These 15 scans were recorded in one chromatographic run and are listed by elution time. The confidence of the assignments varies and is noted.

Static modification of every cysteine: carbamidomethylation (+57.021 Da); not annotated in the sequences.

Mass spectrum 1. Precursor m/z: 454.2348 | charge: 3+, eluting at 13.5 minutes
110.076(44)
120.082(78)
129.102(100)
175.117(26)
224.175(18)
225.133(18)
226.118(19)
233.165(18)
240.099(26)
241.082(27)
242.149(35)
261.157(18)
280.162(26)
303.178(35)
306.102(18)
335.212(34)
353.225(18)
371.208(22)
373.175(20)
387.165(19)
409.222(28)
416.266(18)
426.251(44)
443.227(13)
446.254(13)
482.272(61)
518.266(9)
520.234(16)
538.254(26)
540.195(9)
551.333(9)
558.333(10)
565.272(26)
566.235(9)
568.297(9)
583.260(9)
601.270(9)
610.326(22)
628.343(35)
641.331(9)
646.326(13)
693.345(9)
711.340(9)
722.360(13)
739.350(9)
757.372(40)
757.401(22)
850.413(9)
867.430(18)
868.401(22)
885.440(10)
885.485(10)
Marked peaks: none
Peptide matches: none found

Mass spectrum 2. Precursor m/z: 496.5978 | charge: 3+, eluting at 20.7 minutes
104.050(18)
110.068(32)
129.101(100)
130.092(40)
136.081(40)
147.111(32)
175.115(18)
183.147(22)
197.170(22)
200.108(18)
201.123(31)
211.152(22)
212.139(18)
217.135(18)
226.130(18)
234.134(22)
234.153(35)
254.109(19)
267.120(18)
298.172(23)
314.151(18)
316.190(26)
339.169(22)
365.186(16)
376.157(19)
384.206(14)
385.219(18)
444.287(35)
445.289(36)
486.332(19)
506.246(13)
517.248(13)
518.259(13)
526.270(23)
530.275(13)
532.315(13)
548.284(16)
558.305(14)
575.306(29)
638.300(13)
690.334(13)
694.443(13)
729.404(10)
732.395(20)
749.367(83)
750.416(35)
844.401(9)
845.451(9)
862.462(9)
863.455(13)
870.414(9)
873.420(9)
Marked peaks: none
Peptide matches: unidentified

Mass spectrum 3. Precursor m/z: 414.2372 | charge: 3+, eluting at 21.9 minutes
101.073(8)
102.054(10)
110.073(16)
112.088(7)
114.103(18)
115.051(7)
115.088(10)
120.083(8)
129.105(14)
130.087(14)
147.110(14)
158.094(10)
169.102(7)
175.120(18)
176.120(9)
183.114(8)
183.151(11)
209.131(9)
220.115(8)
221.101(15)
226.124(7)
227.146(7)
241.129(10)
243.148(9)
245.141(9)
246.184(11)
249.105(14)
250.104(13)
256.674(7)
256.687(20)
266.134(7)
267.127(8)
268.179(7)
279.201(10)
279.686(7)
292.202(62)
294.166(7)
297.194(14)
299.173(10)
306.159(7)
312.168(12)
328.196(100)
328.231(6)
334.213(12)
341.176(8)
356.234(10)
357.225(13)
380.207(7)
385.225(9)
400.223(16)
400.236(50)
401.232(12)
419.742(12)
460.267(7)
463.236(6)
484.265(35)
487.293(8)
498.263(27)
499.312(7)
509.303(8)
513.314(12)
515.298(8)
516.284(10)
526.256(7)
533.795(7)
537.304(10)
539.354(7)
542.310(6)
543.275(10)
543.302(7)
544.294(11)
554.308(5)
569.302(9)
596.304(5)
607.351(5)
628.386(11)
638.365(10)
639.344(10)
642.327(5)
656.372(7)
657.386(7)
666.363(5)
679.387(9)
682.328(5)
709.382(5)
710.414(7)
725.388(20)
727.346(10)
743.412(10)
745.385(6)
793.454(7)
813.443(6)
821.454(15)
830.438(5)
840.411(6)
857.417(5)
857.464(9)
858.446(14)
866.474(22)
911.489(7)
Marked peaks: none
Peptide matches: no confident match

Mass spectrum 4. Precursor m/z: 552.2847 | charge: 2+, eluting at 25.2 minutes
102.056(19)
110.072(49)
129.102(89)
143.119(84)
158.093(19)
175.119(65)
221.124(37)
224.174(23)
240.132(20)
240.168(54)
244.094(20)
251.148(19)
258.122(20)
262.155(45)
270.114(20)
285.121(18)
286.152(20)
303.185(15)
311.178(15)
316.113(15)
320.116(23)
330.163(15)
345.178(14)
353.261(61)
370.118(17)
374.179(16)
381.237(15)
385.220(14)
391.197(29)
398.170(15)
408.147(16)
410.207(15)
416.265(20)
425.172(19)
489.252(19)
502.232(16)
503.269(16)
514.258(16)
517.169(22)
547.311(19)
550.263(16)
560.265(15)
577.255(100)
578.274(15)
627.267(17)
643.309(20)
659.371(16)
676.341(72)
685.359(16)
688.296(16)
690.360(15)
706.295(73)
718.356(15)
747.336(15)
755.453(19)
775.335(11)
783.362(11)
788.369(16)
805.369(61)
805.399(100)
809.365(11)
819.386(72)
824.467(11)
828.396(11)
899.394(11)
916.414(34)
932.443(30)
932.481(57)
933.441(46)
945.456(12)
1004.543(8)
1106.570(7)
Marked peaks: none
Peptide matches: unassigned

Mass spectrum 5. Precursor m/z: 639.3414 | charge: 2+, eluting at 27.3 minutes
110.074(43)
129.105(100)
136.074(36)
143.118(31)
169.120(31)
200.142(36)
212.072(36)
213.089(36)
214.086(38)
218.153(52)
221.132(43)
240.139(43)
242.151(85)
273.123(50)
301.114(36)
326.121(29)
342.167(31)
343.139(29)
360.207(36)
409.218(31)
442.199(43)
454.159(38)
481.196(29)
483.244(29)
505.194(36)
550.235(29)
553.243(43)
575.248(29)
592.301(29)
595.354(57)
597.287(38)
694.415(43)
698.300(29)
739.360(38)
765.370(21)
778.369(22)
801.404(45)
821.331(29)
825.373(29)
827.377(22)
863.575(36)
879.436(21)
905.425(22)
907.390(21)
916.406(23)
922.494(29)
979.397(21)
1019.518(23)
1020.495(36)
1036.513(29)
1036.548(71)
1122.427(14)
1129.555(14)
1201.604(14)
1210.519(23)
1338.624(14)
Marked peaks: 218.15 y2 +AK | 595.35 y5 +YTI | 694.42 y6 +V | 922.49 y8 +NN | 1036.55 y9 +N | 242.15 b2 +LQ | 129.11 y1-18 | 200.14 y2-18 | 1019.52 y9-17 | 343.14 NNN internal | 136.07 immonium Y
Peptide matches:
* LQNNNVYTIAK (0.80)

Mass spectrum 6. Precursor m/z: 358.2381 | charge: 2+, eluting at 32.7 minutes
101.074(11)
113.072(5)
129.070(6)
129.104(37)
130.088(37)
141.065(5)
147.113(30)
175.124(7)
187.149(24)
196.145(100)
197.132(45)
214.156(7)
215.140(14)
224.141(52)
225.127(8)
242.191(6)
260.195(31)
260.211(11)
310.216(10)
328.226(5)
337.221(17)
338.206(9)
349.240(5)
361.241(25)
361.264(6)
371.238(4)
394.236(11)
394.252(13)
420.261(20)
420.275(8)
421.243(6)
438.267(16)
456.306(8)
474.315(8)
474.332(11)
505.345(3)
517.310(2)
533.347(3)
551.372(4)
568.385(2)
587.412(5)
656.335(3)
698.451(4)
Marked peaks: none
Peptide matches: none found

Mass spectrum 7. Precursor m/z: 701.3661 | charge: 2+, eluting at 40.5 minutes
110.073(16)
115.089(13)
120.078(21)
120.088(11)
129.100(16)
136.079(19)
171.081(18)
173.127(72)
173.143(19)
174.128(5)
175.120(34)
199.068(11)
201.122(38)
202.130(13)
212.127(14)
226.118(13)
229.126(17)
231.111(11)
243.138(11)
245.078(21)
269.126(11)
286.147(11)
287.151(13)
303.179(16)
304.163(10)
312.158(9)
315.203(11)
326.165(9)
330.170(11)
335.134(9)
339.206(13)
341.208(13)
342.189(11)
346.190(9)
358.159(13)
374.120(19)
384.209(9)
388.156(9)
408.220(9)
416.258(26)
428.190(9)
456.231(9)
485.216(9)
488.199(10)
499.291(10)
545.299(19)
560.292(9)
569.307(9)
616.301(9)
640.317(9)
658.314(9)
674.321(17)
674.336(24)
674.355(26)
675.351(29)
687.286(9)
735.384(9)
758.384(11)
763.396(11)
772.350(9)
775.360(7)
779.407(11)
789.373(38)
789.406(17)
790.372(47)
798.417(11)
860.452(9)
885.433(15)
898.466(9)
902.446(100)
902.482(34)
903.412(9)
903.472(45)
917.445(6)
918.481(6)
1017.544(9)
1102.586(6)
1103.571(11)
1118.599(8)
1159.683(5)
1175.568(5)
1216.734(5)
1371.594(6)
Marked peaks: none
Peptide matches: unassigned

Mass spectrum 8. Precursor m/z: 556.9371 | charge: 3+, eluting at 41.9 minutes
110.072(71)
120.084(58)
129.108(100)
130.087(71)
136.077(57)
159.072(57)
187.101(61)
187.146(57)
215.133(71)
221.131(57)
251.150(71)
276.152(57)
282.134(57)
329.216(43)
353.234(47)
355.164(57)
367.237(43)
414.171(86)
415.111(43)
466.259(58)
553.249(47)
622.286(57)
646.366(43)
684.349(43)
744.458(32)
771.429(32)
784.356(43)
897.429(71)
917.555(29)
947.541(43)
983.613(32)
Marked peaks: none
Peptide matches: no peptide assigned

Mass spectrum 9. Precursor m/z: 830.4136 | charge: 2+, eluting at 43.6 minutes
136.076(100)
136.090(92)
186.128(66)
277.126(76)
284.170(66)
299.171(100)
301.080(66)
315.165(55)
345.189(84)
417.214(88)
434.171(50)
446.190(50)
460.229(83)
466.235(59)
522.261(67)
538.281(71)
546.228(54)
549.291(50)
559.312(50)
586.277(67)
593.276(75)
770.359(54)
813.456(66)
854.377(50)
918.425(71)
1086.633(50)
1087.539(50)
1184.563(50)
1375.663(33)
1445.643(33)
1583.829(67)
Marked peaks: none
Peptide matches: not identified

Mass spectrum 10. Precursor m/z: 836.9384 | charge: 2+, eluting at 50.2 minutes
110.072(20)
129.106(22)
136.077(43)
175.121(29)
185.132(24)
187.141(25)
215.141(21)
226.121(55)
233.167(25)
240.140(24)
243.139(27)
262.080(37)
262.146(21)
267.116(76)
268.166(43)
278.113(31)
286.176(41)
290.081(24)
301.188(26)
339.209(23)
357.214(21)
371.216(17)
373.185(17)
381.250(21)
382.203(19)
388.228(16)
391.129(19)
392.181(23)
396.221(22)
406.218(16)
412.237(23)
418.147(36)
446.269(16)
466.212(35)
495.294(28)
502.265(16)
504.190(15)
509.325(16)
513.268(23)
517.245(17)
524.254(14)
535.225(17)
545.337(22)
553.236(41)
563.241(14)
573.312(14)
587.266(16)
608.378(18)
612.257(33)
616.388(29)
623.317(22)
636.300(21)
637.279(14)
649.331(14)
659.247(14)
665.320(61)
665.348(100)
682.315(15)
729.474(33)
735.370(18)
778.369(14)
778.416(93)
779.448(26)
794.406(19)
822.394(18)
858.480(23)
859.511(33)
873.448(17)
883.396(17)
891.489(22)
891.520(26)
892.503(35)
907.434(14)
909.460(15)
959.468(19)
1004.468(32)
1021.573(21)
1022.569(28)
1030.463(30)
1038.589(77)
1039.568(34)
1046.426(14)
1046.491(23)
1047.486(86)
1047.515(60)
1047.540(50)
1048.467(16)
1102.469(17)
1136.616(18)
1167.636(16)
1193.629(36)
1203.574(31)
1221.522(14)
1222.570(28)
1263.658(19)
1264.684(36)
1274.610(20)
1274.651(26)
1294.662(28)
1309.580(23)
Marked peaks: 406.22 y3 +CVK | 636.30 y5 +TE | 735.37 y6 +V | 822.39 y7 +S | 1047.52 y9 +PQ | 524.25 y9^2 | 1274.65 y12 +AGV | 185.13 b2 +AI | 286.18 b3 +T | 517.25 y4-18 | 268.17 b3-18 | 381.25 b4-18 | 608.38 b7-18
Peptide matches:
* AITIAGVPQSVTECVK (0.80)

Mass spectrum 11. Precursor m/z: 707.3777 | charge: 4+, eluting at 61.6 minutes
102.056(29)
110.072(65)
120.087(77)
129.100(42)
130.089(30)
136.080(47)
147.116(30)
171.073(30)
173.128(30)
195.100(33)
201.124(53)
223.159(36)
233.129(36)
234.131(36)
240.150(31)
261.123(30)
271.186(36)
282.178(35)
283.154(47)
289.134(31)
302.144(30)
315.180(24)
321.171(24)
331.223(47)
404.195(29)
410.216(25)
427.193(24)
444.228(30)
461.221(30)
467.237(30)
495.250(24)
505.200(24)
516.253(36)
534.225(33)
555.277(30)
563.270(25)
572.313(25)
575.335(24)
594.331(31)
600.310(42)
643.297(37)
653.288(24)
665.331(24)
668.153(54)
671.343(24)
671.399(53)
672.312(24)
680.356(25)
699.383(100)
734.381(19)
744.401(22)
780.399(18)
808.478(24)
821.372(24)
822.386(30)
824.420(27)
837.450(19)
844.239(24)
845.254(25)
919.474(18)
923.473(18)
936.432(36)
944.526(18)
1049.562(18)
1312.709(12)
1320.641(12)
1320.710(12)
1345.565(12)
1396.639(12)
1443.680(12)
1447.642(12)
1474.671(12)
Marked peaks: none
Peptide matches: no reliable match

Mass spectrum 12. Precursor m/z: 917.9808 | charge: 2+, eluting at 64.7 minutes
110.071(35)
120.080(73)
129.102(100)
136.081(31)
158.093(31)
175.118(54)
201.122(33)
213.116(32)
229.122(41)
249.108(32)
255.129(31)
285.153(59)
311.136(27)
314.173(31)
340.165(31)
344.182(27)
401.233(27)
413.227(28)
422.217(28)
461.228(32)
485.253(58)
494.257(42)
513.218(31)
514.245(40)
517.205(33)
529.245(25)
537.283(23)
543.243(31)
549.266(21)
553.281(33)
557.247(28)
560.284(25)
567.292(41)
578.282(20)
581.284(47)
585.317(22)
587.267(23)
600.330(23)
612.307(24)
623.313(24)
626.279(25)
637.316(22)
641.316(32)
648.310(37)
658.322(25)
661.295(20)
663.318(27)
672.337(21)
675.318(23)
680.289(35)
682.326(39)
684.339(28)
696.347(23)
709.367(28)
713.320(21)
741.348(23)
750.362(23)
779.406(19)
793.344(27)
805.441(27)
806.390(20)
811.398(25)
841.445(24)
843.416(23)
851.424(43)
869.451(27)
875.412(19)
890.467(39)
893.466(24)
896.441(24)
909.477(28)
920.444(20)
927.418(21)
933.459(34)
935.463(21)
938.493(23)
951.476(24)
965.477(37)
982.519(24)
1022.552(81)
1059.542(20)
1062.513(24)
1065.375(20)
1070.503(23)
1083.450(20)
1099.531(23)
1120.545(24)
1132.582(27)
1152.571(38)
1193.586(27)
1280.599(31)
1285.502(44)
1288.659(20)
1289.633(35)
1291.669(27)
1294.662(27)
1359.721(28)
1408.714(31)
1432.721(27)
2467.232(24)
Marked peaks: 494.26 y4 | 581.28 y5 +S | 909.48 y8 +NLT | 612.31 y11^2 +NLS | 1294.66 y12 +A | 1408.71 y13 +N | 314.17 b3 +IAE | 129.10 y1-18 | 696.35 y13-17^2 | 120.08 immonium F
Peptide matches:
* IAELNANLSNLTSAFEK (0.65)

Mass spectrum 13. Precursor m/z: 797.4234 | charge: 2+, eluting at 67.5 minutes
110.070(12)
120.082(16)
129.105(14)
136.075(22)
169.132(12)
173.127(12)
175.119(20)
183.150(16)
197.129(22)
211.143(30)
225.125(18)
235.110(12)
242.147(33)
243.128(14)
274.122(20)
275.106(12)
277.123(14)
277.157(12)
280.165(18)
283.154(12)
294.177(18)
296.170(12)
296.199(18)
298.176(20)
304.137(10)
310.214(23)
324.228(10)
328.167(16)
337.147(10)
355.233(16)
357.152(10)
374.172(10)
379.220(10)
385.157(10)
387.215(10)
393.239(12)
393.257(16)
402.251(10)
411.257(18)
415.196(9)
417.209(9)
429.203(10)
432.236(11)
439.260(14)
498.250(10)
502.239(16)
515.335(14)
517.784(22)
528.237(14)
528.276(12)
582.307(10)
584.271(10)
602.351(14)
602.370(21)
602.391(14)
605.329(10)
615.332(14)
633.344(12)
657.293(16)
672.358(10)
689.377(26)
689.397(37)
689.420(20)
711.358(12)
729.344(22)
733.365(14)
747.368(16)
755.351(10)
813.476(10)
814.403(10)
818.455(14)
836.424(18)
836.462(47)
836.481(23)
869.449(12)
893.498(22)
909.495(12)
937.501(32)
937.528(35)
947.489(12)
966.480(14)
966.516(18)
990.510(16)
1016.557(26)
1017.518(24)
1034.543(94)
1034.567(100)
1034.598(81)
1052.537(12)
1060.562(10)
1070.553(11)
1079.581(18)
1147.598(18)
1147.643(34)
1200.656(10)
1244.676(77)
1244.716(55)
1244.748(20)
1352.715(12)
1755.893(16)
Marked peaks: 657.29 y5 | 869.45 y7 +VL | 966.48 y8 +P | 1079.58 y9 +L | 1352.72 y11 +LC | 242.15 b2 +LQ | 355.23 b3 +L | 225.13 b2-17 | 136.08 immonium Y
Peptide matches:
* LQLCLPVLEMYSK (0.65)

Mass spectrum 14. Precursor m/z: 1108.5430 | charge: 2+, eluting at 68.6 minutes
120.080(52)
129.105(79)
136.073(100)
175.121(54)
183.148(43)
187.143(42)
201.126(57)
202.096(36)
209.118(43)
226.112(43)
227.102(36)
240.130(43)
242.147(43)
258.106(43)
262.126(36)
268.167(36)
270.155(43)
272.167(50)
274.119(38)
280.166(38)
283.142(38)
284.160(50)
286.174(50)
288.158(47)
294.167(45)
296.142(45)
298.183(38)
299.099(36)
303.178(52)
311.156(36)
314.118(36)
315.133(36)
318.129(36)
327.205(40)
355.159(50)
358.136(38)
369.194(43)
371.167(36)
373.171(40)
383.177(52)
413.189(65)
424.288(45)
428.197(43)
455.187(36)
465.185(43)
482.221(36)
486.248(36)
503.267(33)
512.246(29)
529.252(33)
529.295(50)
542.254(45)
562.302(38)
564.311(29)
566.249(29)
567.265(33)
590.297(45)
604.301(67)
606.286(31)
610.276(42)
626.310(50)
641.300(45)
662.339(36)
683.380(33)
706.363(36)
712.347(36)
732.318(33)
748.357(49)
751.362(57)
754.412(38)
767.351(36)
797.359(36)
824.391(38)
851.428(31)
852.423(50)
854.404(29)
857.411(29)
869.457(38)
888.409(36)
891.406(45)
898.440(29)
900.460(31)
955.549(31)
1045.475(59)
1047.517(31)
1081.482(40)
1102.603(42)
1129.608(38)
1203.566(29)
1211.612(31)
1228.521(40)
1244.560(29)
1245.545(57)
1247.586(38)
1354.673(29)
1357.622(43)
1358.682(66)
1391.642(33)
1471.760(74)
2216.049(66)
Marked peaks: none
Peptide matches: unknown

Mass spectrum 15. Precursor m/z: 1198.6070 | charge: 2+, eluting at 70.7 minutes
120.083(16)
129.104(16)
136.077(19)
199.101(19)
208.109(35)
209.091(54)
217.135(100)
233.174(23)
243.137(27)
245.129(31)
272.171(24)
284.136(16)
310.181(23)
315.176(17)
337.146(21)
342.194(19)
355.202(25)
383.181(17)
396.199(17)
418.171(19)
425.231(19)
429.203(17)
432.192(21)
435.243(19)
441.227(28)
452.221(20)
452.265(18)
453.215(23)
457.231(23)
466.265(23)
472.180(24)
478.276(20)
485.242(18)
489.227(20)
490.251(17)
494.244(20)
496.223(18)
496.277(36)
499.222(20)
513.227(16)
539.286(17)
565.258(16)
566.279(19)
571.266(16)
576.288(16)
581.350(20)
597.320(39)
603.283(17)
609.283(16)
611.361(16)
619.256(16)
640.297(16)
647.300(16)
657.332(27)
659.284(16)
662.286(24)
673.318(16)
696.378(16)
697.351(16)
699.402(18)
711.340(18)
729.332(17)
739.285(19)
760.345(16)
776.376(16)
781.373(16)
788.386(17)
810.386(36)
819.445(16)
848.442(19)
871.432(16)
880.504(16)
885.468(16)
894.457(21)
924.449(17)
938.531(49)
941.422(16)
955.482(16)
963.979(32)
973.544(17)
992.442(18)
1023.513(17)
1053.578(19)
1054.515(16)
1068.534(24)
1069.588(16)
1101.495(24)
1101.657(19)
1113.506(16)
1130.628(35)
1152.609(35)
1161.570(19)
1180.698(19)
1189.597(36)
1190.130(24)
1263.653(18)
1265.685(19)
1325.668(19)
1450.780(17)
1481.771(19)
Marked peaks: 310.18 y2 +YK | 496.28 y4 +SV | 597.32 y5 +T | 938.53 y8 +ELV | 1152.61 y10 +VD | 1265.69 y11 +I | 1481.77 y13 +TD | 963.98 y17^2 | 955.48 y17-17^2 | 208.11 b2-18 | 209.09 b2-17 | 452.22 b4-18 | 453.22 b4-17 | 1113.51 b10-18 | 1325.67 b12-18 | 1189.60 p-18^2 | 457.23 IVDE internal | 120.08 immonium F | 136.08 immonium Y
Peptide matches:
* QPPFPFSNTDIVDELVTSVYK (0.90)
Elemental formula: C111H166N24O35
Error: +2.0 ppm
Protein match: Fibrous sheath-interacting protein 2 (Fsip2, A2ARZ3)
Species: Mus musculus
Residues the ladder does not order: Q1-F4, P5-N8, T9-D10, V12-D13, E14-V16, S18-V19, Y20-K21

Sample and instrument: Species: Mus musculus. Testis lysates immunoprecipitated with anti-GFP mAb magnetic beads; SDS elution, TCA precipitation, reduction/alkylation, trypsin digestion; nanoLC C18 90 min gradient on TripleTOF 5600, IDA mode. The sample: material: testis; genotype: PRSS37-EGFP knock-in heterozygous; extract: anti-GFP immunoprecipitation. The protease used was trypsin. The measurements were made on TripleTOF 5600.